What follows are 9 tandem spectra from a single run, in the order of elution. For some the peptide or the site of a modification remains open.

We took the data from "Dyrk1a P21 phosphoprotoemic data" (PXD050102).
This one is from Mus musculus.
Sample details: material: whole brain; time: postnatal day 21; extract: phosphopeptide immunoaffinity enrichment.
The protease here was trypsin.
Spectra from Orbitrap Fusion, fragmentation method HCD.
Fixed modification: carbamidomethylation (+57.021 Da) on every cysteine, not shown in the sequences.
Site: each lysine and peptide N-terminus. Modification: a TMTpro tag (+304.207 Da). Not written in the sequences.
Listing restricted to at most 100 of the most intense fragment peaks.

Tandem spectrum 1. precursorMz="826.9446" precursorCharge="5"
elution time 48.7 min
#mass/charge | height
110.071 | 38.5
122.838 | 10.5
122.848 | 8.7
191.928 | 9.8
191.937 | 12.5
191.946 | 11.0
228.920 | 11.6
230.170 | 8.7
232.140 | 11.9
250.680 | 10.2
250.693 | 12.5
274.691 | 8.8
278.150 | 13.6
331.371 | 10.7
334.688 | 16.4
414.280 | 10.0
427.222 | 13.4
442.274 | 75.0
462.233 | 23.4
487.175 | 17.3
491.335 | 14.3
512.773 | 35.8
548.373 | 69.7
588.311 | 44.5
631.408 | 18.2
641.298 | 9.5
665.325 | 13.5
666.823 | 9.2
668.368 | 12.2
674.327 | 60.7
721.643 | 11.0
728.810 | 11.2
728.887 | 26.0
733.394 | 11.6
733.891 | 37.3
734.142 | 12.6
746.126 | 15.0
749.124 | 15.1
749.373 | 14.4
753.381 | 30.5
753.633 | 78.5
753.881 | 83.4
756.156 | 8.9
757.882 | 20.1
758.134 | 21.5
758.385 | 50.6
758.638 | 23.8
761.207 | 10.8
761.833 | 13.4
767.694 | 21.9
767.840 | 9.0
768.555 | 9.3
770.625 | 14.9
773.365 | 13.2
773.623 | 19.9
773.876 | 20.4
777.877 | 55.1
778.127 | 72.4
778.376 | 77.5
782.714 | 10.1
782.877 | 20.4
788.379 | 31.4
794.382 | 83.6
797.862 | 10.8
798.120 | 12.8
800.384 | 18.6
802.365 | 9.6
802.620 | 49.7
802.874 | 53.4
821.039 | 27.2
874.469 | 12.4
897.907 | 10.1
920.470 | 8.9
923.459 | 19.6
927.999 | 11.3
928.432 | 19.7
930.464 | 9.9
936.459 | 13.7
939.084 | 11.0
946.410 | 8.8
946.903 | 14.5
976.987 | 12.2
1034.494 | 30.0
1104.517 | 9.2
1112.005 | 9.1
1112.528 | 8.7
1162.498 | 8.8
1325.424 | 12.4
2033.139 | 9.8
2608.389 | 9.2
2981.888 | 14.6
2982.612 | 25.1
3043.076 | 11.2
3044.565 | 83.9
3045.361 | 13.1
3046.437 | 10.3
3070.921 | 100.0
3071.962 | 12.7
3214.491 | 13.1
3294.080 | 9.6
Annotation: 110.071 [imm H] | 274.691 [y2^2] | 334.688 [b3^2] | 414.280 [a1] | 442.274 [b1] | 462.233 [b6-H3PO4^2] | 512.773 [y6^2] | 548.373 [y2] | 631.408 [y3-H3PO4] | 668.368 [b3] | 923.459 [b6-H3PO4]
Best candidate: HPEEGS[+79.9663]PM[+15.9949]S[+79.9663]DGNPEHPSGQS[+79.9663]HGPPTPPTT[+79.9663]PK
Certainty: 0.10
Competing matches: HPEEGS[+79.9663]PM[+15.9949]S[+79.9663]DGNPEHPSGQSHGPPT[+79.9663]PPTT[+79.9663]PK, probability 0.10; HPEEGS[+79.9663]PM[+15.9949]S[+79.9663]DGNPEHPS[+79.9663]GQSHGPPTPPTT[+79.9663]PK, probability 0.05; HPEEGS[+79.9663]PM[+15.9949]SDGNPEHPSGQSHGPPT[+79.9663]PPT[+79.9663]T[+79.9663]PK, probability 0.05; something else, probability 0.70
Localization is not certain.

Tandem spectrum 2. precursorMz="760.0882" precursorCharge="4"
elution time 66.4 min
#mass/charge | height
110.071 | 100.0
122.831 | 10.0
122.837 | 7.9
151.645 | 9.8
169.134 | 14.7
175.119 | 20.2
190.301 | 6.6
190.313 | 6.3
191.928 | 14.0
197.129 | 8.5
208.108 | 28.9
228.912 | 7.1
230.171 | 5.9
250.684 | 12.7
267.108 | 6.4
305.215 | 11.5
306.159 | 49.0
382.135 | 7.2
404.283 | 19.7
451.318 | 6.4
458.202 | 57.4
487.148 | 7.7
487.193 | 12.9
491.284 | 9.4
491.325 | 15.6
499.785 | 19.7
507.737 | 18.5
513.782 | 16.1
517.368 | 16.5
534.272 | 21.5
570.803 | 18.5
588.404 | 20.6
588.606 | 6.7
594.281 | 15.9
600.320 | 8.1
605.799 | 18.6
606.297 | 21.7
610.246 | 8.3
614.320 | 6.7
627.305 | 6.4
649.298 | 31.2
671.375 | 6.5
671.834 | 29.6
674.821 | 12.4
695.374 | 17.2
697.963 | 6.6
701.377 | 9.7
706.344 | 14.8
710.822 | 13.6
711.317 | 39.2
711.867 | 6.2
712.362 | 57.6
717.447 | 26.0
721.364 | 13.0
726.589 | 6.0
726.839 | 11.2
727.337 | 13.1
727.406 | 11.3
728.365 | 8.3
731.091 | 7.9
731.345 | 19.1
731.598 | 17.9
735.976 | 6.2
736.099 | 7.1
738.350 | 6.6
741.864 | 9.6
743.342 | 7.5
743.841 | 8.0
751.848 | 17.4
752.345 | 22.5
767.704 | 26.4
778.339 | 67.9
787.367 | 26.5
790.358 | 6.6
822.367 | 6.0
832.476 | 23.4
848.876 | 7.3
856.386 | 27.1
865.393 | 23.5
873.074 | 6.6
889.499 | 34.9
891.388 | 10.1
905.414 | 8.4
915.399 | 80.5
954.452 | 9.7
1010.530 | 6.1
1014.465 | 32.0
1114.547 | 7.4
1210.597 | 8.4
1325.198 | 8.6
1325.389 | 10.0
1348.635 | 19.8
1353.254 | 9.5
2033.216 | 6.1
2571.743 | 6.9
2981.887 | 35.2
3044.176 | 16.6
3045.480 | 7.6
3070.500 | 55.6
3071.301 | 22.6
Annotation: 110.071 [imm H] | 169.134 [int(PV-CO)] | 175.119 [y1] | 197.129 [int(PV)] | 267.108 [int(HE)] | 305.215 [intact tag] | 306.159 [y2] | 382.135 [int(HED)] | 404.283 [b1] | 458.202 [y7^2] | 507.737 [y8^2] | 513.782 [b7^2] | 517.368 [b2] | 534.272 [y4] | 570.803 [b8^2] | 588.404 [b3] | 605.799 [y10^2] | 606.297 [y10^2+i] | 649.298 [y5] | 717.447 [b4] | 778.339 [y6] | 832.476 [b5] | 865.393 [b14-H3PO4^2] | 889.499 [b6] | 915.399 [y7] | 1014.465 [y8] | 1210.597 [y10]
Best candidate: VLAEN[+0.9840]GHNS[+79.9663]DCASSPVVHEDVEMR
Certainty: 0.90
Modified residues: deamidation on N5 and phosphorylation on S9
Intensity explained: 44%
Protein's organism: Mus musculus

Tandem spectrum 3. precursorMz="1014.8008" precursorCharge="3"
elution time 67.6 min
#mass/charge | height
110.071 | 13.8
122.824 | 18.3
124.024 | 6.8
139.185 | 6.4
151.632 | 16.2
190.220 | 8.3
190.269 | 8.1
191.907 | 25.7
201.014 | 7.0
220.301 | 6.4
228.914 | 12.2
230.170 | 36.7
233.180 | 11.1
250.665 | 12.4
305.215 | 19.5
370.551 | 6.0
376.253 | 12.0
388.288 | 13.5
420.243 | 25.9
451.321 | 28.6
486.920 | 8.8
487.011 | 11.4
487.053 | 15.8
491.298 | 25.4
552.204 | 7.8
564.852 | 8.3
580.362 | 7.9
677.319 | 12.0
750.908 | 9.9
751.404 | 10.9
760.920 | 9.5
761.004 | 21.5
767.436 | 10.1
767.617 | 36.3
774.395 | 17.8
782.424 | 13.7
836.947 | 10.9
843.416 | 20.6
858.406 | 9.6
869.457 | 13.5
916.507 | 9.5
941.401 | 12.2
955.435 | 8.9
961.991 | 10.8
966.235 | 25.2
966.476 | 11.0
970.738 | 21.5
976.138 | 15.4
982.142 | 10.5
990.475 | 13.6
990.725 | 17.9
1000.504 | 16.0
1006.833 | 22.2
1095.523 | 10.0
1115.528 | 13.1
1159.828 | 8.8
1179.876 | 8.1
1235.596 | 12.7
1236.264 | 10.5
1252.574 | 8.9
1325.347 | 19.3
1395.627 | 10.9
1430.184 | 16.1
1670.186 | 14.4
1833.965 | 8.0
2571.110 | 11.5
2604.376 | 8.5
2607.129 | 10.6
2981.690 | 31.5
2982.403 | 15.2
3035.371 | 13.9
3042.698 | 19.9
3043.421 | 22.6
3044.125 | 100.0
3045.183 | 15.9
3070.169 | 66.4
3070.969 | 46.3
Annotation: 110.071 [imm H] | 305.215 [intact tag] | 376.253 [b1] | 451.321 [y1] | 580.362 [y2] | 677.319 [y9^2] | 782.424 [y4] | 858.406 [b5] | 869.457 [y5] | 955.435 [b15-NH3^2] | 1000.504 [y6] | 1115.528 [y7] | 1252.574 [y8]
Best candidate: ASS[+79.9663]IDSASNTELQTHDMSSDEK via the M+1 peak
Certainty: 0.45
Competing matches: AS[+79.9663]SIDSASNTELQTHDMSSDEK via the M+1 peak, probability 0.30; AS[+79.9663]SIDSASN[+0.9840]TELQTHDMSSDEK, probability 0.10; something else, probability 0.15

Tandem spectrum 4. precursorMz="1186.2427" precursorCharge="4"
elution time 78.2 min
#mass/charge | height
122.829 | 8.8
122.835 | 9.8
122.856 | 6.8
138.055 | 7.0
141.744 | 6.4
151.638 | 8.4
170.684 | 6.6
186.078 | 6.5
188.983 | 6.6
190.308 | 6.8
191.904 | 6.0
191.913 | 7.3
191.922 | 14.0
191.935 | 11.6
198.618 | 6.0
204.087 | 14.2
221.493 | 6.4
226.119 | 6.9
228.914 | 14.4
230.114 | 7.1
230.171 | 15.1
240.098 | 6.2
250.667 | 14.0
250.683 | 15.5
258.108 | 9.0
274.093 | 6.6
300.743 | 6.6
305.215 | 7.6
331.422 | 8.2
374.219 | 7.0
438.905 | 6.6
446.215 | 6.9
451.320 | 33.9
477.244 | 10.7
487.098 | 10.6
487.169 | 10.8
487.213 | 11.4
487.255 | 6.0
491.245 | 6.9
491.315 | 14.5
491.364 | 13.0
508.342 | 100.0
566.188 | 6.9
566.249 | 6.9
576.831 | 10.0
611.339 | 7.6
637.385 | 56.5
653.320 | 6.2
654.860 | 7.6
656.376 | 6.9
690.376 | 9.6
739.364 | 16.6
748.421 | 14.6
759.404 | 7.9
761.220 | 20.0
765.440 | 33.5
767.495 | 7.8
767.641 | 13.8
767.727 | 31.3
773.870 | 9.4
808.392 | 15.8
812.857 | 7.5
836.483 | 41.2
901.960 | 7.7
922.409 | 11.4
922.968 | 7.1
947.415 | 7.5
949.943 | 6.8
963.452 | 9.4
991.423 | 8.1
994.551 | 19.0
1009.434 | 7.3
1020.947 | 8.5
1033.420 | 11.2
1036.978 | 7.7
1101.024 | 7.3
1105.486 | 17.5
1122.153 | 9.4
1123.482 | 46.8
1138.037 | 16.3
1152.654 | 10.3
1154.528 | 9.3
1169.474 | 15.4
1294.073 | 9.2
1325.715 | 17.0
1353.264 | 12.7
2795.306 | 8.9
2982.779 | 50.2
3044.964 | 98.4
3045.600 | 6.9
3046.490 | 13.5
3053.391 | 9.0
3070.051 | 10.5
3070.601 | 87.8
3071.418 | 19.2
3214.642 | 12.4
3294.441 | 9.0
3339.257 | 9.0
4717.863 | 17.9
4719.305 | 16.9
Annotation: 230.114 [int(GTA)] | 305.215 [intact tag] | 374.219 [y4-H2O^2] | 451.320 [y1] | 491.315 [y2-NH3] | 508.342 [y2] | 576.831 [b6^2] | 611.339 [b7-H3PO4^2] | 637.385 [y3] | 654.860 [b8-H3PO4^2] | 690.376 [b9-H3PO4^2] | 739.364 [b9^2] | 748.421 [y4-NH3] | 765.440 [y4] | 773.870 [b10-H3PO4^2] | 836.483 [y5] | 994.551 [y7] | 1020.947 [b14-H3PO4^2] | 1152.654 [b6]
Best candidate: KEGGGDS[+79.9663]SAS[+79.9663]S[+79.9663]PTEEEQEQGEMSACSDEGTAQEGK
Certainty: 0.65
Competing matches: KEGGGDS[+79.9663]SAS[+79.9663]SPT[+79.9663]EEEQEQGEMSACSDEGTAQEGK, probability 0.10; KEGGGDS[+79.9663]SASS[+79.9663]PT[+79.9663]EEEQEQGEMSACSDEGTAQEGK, probability 0.10; something else, probability 0.15
Localization is not certain.

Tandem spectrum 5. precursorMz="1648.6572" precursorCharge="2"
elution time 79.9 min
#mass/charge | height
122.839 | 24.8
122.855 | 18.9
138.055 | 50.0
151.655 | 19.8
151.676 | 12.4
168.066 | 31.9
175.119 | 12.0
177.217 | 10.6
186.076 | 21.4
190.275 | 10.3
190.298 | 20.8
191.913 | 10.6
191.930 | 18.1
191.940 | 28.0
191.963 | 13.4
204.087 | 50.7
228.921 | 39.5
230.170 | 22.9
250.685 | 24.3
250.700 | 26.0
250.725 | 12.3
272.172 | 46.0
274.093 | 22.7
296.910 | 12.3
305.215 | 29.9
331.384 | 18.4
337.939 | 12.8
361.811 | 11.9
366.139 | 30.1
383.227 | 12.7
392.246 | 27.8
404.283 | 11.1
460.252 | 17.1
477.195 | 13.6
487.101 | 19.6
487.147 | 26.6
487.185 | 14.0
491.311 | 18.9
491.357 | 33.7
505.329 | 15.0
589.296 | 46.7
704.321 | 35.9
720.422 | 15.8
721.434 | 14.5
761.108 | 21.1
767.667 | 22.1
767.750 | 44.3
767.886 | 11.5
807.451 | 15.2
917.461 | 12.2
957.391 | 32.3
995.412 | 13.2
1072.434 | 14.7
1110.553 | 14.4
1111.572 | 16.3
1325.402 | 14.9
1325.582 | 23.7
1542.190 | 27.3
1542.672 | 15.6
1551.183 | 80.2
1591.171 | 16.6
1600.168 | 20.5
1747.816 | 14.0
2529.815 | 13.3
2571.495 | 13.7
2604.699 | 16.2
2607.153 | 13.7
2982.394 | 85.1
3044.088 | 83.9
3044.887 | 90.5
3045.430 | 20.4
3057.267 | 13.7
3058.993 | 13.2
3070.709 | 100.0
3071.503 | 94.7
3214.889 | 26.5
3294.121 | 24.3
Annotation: no ion series assigned
Best candidate: no reliable match

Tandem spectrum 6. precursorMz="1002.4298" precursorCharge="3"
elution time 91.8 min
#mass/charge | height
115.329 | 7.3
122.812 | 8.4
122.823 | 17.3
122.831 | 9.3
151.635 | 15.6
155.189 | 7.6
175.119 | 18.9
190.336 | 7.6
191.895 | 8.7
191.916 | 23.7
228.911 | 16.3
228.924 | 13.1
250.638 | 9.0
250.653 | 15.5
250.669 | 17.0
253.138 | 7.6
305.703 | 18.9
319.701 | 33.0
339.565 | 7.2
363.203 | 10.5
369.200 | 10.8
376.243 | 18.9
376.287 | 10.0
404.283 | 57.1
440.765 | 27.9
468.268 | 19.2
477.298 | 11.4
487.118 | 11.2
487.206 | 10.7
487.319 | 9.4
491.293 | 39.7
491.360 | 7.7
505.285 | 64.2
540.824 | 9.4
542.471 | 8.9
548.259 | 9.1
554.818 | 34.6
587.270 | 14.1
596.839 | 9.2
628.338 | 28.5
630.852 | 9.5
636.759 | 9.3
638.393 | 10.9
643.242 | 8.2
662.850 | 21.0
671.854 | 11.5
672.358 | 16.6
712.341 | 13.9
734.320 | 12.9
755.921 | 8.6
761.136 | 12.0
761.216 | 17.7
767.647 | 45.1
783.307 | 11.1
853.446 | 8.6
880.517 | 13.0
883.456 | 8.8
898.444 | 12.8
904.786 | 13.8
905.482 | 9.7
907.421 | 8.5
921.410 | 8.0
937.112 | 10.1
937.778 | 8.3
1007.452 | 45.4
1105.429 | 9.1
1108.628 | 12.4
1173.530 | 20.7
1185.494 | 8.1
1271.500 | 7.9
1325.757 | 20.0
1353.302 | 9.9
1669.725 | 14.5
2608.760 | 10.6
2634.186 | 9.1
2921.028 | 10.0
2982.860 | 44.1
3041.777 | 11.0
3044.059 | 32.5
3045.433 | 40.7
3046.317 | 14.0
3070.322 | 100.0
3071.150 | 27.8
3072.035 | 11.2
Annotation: 175.119 [y1] | 319.701 [b3^2] | 369.200 [y3] | 376.243 [b4^2] | 376.287 [a1] | 404.283 [b1] | 440.765 [b5^2] | 468.268 [y4] | 505.285 [b6^2] | 554.818 [b7^2] | 628.338 [b8^2] | 638.393 [b3] | 662.850 [b9-H2O^2] | 671.854 [b9^2] | 672.358 [b9^2+i] | 712.341 [y6] | 783.307 [y13-H3PO4^2] | 880.517 [b5] | 1007.452 [y9-H3PO4] | 1105.429 [y9] | 1108.628 [b7]
Best candidate: VPHLEEVM[+15.9949]SPVT[+79.9663]T[+79.9663]PT[+79.9663]DEDVGHR
Certainty: 0.65
Competing matches: VPHLEEVM[+15.9949]S[+79.9663]PVTT[+79.9663]PT[+79.9663]DEDVGHR, probability 0.30
Localization is not certain.
Protein's organism: Mus musculus

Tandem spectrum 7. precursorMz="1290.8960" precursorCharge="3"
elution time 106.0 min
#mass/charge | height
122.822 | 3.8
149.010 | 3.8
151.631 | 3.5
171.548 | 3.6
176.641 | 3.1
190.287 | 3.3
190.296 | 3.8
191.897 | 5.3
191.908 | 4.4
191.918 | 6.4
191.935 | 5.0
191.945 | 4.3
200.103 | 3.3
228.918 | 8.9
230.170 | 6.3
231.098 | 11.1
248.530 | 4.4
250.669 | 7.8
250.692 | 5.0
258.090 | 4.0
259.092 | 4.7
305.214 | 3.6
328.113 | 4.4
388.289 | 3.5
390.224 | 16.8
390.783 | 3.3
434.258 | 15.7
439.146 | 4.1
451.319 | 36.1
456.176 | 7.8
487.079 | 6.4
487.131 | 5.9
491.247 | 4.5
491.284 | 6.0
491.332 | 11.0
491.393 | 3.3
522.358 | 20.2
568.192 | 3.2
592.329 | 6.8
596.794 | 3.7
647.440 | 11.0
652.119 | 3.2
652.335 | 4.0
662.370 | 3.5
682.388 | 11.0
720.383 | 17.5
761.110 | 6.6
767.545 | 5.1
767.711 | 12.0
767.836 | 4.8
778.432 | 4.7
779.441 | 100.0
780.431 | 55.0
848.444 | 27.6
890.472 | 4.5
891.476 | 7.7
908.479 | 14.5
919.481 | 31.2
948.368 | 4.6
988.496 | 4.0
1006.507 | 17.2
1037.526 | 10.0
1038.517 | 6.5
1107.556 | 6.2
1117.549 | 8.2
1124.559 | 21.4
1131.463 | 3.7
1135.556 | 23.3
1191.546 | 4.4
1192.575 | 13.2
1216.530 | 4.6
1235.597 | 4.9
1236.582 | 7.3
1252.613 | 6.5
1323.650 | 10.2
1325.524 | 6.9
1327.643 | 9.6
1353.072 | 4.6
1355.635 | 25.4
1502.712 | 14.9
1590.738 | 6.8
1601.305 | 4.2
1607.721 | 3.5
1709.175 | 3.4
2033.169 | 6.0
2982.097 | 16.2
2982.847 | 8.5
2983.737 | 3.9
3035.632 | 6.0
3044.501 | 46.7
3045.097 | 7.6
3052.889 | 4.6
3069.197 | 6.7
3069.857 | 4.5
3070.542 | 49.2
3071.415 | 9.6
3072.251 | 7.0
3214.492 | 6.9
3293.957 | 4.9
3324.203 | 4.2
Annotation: 200.103 [int(QA)] | 231.098 [int(EE-CO)] | 258.090 [int(PC)] | 259.092 [int(EE)] | 305.214 [intact tag] | 390.224 [y4^2] | 434.258 [b1] | 451.319 [y1] | 491.284 [b2] | 522.358 [y2] | 592.329 [b3] | 682.388 [y3] | 720.383 [b4] | 779.441 [y4] | 848.444 [b5] | 890.472 [y5-H2O] | 891.476 [y5-H2O+i] | 908.479 [y5] | 919.481 [b6] | 988.496 [b7-H2O] | 1006.507 [b7] | 1037.526 [y6] | 1107.556 [a8] | 1117.549 [b8-H2O] | 1124.559 [y7] | 1135.556 [b8] | 1192.575 [b9] | 1235.597 [y8-NH3] | 1252.613 [y8] | 1323.650 [y9] | 1327.643 [a10] | 1355.635 [b10] | 1502.712 [b11]
Best candidate: EGTQQASEGYFSQS[+79.9663]QEEEFAQSEEPCAK via the M+1 peak
Certainty: 0.50
Competing matches: EGTQQASEGYFS[+79.9663]QSQEEEFAQSEEPCAK via the M+1 peak, probability 0.25; EGTQQASEGYFS[+79.9663]QSQ[+0.9840]EEEFAQSEEPCAK, probability 0.10; EGTQQASEGYFS[+79.9663]Q[+0.9840]SQEEEFAQSEEPCAK, probability 0.10
Protein's organism: Mus musculus

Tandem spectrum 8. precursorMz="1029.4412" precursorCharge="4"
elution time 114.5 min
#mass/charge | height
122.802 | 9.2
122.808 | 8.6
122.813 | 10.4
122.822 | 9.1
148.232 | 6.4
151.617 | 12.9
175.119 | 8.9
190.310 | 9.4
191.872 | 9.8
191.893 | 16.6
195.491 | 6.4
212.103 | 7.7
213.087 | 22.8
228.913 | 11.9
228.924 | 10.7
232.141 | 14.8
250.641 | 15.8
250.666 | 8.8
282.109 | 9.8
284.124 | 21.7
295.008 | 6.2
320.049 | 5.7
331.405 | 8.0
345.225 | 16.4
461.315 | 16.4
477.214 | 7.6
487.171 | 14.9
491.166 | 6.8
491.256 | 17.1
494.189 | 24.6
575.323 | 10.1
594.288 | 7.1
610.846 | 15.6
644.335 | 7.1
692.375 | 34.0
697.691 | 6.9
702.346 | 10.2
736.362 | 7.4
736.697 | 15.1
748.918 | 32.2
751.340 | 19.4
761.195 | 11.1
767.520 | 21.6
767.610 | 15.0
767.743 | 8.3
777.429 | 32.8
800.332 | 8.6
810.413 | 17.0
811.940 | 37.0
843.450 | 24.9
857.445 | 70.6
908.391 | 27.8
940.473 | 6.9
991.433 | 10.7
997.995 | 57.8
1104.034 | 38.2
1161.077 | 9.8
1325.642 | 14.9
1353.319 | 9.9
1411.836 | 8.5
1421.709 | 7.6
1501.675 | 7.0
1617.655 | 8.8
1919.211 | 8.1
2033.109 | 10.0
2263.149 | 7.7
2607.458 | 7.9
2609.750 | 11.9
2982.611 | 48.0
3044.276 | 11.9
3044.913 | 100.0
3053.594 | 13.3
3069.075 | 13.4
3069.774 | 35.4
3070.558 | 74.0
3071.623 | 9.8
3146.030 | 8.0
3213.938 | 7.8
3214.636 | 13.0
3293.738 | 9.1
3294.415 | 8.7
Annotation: 175.119 [y1] | 232.141 [y2] | 284.124 [int(PAD)] | 345.225 [y3] | 461.315 [b1] | 610.846 [b9^2] | 644.335 [y6-H3PO4] | 692.375 [b10^2] | 748.918 [b11^2] | 777.429 [b12^2] | 800.332 [y14-H3PO4^2] | 857.445 [b13^2] | 908.391 [y8-H3PO4] | 940.473 [b15-H3PO4^2] | 997.995 [b16-H3PO4^2] | 1104.034 [b18-H3PO4^2]
Best candidate: RPPGVHNSAYIGCPS[+79.9663]DPDLPADVQT[+79.9663]PS[+79.9663]S[+79.9663]TELGR
Certainty: 0.65
Competing matches: RPPGVHNSAYIGCPS[+79.9663]DPDLPADVQT[+79.9663]PS[+79.9663]ST[+79.9663]ELGR, probability 0.30
Localization is not certain.

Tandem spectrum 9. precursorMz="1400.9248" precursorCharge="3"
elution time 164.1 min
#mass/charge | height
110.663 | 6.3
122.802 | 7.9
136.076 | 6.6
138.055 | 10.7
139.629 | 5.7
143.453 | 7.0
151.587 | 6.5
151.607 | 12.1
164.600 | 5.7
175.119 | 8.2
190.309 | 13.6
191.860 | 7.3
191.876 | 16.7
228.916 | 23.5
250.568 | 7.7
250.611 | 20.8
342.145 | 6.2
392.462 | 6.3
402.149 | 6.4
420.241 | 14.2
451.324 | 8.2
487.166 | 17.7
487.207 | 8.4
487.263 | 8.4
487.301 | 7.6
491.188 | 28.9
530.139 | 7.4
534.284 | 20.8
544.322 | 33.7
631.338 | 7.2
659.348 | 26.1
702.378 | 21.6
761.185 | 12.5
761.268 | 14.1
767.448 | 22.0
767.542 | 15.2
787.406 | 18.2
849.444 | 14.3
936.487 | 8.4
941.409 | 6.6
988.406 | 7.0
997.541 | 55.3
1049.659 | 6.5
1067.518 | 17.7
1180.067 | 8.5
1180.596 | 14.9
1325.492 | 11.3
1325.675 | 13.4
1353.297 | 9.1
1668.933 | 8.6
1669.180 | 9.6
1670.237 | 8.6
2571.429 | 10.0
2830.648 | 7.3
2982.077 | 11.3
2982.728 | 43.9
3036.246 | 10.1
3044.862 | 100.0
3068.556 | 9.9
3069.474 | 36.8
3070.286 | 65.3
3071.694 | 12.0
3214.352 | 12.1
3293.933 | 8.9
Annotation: 136.076 [imm Y] | 175.119 [y1] | 420.241 [b1] | 487.301 [y4] | 534.284 [b2] | 544.322 [y5] | 631.338 [b3] | 659.348 [y6] | 702.378 [b4] | 787.406 [y7] | 849.444 [b5] | 936.487 [b6] | 997.541 [y9] | 1067.518 [b7] | 1180.596 [b8] | 3036.246 [y26-H3PO4]
Best candidate: DNPAFSMLNDS[+79.9663]DDDVIY[+79.9663]GSDYEEM[+15.9949]PLQN[+0.9840]GQAIR
Certainty: 0.90
Modified residues: phosphorylation on S11, phosphorylation on Y17, oxidation on M24 and deamidation on N28
Intensity explained: 28%